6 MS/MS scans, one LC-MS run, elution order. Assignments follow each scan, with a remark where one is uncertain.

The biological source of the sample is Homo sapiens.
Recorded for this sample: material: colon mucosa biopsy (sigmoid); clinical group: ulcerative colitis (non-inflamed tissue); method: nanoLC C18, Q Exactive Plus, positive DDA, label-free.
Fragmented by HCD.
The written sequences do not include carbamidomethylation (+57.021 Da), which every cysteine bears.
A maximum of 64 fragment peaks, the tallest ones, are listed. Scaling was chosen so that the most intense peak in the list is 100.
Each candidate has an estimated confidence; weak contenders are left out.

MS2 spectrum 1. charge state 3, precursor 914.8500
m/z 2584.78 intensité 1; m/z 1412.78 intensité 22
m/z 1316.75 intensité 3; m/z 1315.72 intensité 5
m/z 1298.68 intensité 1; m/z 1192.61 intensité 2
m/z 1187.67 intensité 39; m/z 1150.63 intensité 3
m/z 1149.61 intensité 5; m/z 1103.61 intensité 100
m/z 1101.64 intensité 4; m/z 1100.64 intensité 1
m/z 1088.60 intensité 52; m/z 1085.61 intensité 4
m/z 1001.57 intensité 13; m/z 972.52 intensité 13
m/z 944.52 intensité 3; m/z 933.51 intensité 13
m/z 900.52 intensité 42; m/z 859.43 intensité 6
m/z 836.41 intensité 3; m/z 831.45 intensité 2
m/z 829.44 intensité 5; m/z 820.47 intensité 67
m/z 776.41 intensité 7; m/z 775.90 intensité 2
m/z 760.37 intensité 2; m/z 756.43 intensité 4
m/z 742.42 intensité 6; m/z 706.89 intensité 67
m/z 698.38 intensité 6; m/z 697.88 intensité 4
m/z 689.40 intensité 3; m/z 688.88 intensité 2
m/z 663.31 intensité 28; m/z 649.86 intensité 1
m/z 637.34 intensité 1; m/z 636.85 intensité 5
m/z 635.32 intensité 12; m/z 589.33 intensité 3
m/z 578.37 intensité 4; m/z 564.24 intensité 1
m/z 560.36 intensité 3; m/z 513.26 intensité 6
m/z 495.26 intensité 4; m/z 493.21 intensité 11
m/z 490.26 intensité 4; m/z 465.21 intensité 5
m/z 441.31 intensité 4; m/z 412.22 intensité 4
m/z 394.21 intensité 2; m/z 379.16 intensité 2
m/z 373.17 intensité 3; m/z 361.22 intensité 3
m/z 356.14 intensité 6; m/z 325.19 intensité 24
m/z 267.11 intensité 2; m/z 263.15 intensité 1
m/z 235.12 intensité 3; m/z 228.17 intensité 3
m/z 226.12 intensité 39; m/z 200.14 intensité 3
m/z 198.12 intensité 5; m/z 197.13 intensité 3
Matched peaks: 1103.61 = b9; 706.89 = y13++; 820.47 = y15++; 1088.60 = y10; 900.52 = y8; 1187.67 = y11; 226.12 = internal PQ; 325.19 = internal VPQ; 1412.78 = y13; 1001.57 = y9; 513.26 = internal PQVST; 698.38 = y13-NH3++; 198.12 = internal PQ-CO; 1315.72 = y12; 756.43 = y14++; 697.88 = y13-H2O++; 1085.61 = b9-H2O; 412.22 = internal PQVS; 490.26 = y4; 361.22 = y3; 197.13 = internal VP; 589.33 = y5; 228.17 = internal KV
Peptide call: [Carbamyl]-N[Deamidated]ALLVRYTKKVPQVSTPTLVEVSR
ID confidence: probable, 85%
Not ruled out: [Carbamyl]-NALLVRYTKKVPQVSTPTLVEVSR selected as M+1 (unlikely, 5%)
Deamidation and a 13C precursor both add about 1 Da.
Chemical formula: C122H208N34O37
Bonds covered: 11 of 23

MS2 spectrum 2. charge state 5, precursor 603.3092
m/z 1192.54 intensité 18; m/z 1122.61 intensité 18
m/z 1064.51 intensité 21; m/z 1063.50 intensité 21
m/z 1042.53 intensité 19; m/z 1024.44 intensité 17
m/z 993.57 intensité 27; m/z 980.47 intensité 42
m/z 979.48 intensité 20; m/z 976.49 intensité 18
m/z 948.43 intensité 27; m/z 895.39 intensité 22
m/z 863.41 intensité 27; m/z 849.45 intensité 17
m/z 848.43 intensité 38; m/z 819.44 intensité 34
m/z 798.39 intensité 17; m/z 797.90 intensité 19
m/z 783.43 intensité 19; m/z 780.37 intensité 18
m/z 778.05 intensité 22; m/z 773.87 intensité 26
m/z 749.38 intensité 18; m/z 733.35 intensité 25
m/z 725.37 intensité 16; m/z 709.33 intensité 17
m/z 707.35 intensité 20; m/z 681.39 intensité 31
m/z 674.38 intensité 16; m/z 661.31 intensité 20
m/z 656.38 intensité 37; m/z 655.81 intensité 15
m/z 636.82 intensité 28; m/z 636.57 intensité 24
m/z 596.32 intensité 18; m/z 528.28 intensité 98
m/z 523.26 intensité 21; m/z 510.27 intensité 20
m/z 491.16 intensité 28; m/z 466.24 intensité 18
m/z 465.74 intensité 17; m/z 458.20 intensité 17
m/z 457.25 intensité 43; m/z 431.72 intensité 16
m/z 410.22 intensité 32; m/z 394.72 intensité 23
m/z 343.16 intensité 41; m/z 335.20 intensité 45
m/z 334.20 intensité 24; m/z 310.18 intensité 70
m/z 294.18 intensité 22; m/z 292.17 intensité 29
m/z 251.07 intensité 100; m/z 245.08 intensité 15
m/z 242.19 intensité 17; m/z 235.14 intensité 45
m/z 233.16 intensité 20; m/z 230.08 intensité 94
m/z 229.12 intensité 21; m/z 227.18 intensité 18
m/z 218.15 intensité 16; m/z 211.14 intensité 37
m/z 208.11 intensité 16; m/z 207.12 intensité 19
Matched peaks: 528.28 = y4; 230.08 = b2; 310.18 = y2; 457.25 = y3; 343.16 = b3; 656.38 = y5; 819.44 = y6; 410.22 = y6++; 681.39 = b6; 292.17 = y2-H2O; 778.05 = y18+++; 1064.51 = y17-H2O++; 1063.50 = y8; 661.31 = y10++; 510.27 = y4-H2O; 1192.54 = y9; 466.24 = y7-H2O++ isotope; 849.45 = b7-H2O; 465.74 = y7-H2O++
Peptide call: NDIKPIWQRPSKEVEEDEYKAFYK
ID confidence: probable, 90%
Chemical formula: C138H206N34O42
Bonds covered: 11 of 23

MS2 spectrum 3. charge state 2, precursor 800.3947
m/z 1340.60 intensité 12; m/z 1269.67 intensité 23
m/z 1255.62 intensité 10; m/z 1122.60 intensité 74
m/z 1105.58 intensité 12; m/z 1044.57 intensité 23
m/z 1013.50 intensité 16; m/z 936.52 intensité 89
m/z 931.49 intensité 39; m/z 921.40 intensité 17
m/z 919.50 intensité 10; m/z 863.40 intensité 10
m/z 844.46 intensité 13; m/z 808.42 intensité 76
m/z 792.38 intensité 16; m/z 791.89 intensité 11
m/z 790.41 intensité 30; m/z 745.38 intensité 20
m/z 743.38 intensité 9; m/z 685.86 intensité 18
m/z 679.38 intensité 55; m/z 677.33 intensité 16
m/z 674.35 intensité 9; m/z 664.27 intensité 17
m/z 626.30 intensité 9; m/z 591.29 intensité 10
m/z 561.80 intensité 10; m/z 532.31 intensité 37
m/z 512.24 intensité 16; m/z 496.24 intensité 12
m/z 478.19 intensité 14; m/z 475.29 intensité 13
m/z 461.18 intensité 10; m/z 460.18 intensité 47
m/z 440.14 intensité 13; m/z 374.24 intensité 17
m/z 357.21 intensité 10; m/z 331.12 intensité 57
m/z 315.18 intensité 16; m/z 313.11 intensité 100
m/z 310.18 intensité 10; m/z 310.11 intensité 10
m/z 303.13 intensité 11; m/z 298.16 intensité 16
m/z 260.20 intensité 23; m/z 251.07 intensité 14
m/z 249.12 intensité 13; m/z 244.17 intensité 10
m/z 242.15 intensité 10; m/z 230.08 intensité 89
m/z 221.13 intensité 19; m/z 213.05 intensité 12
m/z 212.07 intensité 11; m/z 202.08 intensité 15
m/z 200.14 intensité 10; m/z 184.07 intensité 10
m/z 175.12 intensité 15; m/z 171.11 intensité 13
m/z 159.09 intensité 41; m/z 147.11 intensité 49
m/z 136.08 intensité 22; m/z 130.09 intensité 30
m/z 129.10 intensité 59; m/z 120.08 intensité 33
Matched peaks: 313.11 = b3-H2O; 230.08 = b2; 936.52 = y8; 808.42 = y7; 1122.60 = y9; 129.10 = y1-H2O; 331.12 = b3; 679.38 = y6; 147.11 = y1; 460.18 = b4-H2O; 159.09 = imm W; 532.31 = y5; 120.08 = imm F; 790.41 = y7-H2O; 130.09 = y1-NH3; 260.20 = y2; 1269.67 = y10; 221.13 = internal TF-CO; 685.86 = y11++; 374.24 = y3; 921.40 = b7; 664.27 = b5; 315.18 = internal WK; 202.08 = a2; 478.19 = b4; 475.29 = y4; 249.12 = internal TF; 213.05 = b2-NH3; 1340.60 = b11; 1105.58 = y9-NH3; 212.07 = b2-H2O; 303.13 = a3; 791.89 = prec-NH3++; 919.50 = y8-NH3; 357.21 = y3-NH3; 591.29 = internal FWKE; 561.80 = y9++; 743.38 = y12++
Peptide call: NDTFWKEFGTNIK
ID confidence: confident, 99%
Chemical formula: C74H106N18O22
Bonds covered: 12 of 12

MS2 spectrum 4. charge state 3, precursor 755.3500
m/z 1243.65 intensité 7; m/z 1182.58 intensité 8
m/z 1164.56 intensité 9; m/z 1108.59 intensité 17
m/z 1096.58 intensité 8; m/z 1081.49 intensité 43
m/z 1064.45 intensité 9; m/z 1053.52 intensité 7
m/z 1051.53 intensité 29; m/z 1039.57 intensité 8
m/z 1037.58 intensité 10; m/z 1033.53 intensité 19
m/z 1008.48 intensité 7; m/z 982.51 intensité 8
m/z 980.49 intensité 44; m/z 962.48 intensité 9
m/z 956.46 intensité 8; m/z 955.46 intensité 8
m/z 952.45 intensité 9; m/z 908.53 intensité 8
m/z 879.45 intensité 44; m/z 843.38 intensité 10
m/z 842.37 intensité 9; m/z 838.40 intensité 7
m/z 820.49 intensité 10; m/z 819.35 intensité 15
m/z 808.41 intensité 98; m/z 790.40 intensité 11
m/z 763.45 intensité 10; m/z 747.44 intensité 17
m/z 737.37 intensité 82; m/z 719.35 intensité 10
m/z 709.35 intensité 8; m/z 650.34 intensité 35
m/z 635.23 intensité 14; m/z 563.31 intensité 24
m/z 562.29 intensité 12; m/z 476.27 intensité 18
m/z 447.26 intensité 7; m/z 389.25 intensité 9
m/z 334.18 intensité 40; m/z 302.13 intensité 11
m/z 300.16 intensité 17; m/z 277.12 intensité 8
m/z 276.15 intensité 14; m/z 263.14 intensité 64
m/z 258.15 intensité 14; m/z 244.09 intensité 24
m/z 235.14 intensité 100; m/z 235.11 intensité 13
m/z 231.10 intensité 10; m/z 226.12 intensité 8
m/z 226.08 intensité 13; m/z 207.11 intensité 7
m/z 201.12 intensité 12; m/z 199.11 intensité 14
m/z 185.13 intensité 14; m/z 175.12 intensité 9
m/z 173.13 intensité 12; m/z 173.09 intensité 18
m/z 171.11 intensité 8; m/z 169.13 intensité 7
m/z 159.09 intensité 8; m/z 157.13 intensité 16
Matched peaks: 235.14 = a2; 808.41 = y8; 737.37 = y7; 263.14 = b2; 879.45 = y9; 980.49 = y10; 1081.49 = b9; 334.18 = b3; 650.34 = y6; 1051.53 = y11; 244.09 = internal EN; 563.31 = y5; 1033.53 = y11-H2O; 173.09 = internal AT; 476.27 = y4; 300.16 = internal ALD; 157.13 = internal AL-CO; 185.13 = internal AL; 258.15 = y2-H2O; 276.15 = y2; 226.08 = internal EN-H2O; 201.12 = internal SL; 562.29 = b5; 173.13 = internal SL-CO; 790.40 = y8-H2O; 719.35 = y7-H2O; 842.37 = y16-H2O++; 1164.56 = y12-H2O; 1064.45 = b9-NH3; 952.45 = b8; 389.25 = y3; 962.48 = y10-H2O; 277.12 = internal FE; 709.35 = b6; 1182.58 = y12; 171.11 = internal VA; 838.40 = b7; 447.26 = b4
Peptide call: YVALDFENEMATAASSSSLEK selected as M+1
ID confidence: possible, 60%
Not ruled out: YVALDFEN[Deamidated]EMATAASSSSLEK (unlikely, 30%)
Deamidation and a 13C precursor both add about 1 Da.

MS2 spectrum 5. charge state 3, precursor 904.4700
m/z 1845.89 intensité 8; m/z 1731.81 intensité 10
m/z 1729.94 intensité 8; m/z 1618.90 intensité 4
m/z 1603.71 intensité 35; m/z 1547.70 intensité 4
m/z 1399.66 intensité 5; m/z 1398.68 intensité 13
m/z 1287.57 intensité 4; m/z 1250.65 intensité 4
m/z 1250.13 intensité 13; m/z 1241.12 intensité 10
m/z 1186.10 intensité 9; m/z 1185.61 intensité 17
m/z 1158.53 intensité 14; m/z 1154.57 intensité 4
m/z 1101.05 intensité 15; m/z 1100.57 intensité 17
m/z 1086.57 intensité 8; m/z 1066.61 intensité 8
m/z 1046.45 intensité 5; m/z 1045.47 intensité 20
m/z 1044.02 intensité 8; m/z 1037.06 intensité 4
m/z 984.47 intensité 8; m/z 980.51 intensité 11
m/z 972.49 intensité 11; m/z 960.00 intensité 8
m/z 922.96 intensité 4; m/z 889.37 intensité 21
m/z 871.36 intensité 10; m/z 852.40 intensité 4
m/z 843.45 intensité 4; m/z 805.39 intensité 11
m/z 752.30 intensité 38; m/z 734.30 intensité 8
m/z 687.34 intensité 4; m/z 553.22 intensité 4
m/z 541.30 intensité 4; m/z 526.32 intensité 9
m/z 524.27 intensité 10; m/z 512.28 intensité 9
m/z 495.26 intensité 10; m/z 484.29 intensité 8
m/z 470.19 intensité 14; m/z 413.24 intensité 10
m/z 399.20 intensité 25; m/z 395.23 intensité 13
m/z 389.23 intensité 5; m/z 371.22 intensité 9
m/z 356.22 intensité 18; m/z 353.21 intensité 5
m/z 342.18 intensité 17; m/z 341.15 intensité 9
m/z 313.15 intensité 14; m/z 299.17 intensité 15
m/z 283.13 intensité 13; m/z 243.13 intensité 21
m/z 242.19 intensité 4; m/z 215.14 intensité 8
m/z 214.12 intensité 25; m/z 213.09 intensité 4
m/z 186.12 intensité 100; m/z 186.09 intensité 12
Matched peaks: 186.12 = a2; 752.30 = y6; 1603.71 = y14; 399.20 = b4; 214.12 = b2; 889.37 = y7; 243.13 = internal IE; 1045.47 = y9; 356.22 = internal IIE; 1185.61 = y21++; 342.18 = b3; 1100.57 = y19++; 299.17 = internal QGI; 1158.53 = y10; 470.19 = internal PDQE; 283.13 = y2; 186.09 = internal QG; 495.26 = b5-NH3; 871.36 = y7-H2O; 1241.12 = y22-NH3++; 413.24 = internal GIIE; 1731.81 = y15; 512.28 = b5; 341.15 = internal PDQ; 215.14 = internal IE-CO; 734.30 = y6-H2O; 1044.02 = y18++; 484.29 = a5; 1086.57 = b20++; 922.96 = y16++; 1287.57 = y11; 213.09 = internal PD; 242.19 = internal LK
Peptide call: NVQGIIEILKGMQELGVHPDQETY
ID confidence: probable, 90%
Chemical formula: C119H191N31O39S
Bonds covered: 15 of 23

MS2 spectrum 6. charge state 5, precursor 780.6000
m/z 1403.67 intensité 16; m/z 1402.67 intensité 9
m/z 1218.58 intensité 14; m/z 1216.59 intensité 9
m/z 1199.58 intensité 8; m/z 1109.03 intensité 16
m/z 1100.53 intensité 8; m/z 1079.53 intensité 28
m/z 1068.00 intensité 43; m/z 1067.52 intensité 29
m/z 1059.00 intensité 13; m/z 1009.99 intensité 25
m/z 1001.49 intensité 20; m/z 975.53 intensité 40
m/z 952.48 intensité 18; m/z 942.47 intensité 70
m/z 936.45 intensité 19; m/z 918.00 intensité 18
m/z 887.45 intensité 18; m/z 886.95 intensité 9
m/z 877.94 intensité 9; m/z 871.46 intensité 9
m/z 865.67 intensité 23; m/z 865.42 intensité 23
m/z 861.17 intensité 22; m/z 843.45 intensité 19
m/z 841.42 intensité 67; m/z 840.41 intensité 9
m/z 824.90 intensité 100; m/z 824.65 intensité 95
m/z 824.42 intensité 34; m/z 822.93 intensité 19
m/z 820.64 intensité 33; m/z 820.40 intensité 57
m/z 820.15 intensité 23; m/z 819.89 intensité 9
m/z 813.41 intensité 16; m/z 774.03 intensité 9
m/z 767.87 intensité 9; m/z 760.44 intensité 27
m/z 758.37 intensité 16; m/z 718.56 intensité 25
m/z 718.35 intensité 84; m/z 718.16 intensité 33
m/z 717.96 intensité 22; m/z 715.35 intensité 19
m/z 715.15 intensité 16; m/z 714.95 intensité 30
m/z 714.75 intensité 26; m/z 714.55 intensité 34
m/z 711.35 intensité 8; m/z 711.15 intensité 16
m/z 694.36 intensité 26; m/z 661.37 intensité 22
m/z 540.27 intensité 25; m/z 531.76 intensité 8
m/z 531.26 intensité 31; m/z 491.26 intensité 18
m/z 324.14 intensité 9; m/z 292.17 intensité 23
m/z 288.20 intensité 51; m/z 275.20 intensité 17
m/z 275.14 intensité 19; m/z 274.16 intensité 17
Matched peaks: 942.47 = y7; 841.42 = y6; 288.20 = y2; 531.26 = y8-H2O++; 1079.53 = y8; 694.36 = y5; 540.27 = y8++; 1009.99 = y15++; 1001.49 = y15-NH3++; 715.35 = y28^5 isotope; 887.45 = y13++ isotope; 952.48 = y14++; 758.37 = y11++; 715.15 = y28^5; 877.94 = y13-H2O++; 1216.59 = y9; 1402.67 = y10; 774.03 = y17+++; 886.95 = y13++; 531.76 = y8-NH3++
Peptide call: LTLKYPIEHGIVTNWDDMEKIWHHTFYNELR
ID confidence: probable, 90%
Chemical formula: C181H264N46O49S
Bonds covered: 13 of 30